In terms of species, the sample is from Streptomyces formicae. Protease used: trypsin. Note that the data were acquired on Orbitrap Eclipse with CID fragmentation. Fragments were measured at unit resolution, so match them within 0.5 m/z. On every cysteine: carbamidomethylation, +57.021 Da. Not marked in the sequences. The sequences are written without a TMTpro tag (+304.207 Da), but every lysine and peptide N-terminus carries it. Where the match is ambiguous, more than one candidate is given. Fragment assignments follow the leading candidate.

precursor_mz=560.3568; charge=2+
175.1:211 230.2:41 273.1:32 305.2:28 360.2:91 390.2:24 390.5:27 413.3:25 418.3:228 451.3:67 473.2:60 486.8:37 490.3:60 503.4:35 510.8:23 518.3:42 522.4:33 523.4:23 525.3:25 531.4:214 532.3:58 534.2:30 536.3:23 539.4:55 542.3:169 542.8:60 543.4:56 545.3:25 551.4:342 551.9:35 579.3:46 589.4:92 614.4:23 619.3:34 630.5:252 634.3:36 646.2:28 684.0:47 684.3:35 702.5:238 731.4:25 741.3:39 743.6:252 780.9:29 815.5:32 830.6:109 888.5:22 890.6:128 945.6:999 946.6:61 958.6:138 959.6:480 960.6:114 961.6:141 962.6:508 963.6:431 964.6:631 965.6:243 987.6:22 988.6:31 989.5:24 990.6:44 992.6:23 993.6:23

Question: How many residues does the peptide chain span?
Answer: Length: 7 residues.

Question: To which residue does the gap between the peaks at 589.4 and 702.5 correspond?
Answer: A residue mass of 113.1, that of leucine or isoleucine (L/I), matches the observed gap of 113.1.

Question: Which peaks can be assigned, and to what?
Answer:
ion	m/z
y1 +R	175.1
y4 +LSD	490.3
y5 +V	589.4
y6 +I	702.5
b1 +L	418.3
b2 +I	531.4
b3 +V	630.5
b4 +L	743.6
b5 +S	830.6
b6 +D	945.6
y2-NH3	273.1
y3-NH3	360.2
y4-NH3	473.2
a2	503.4
p-H2O(2+)	551.4
b2+i	532.3
b6+i	946.6

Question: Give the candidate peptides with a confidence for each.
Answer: LIVLSDR - very strong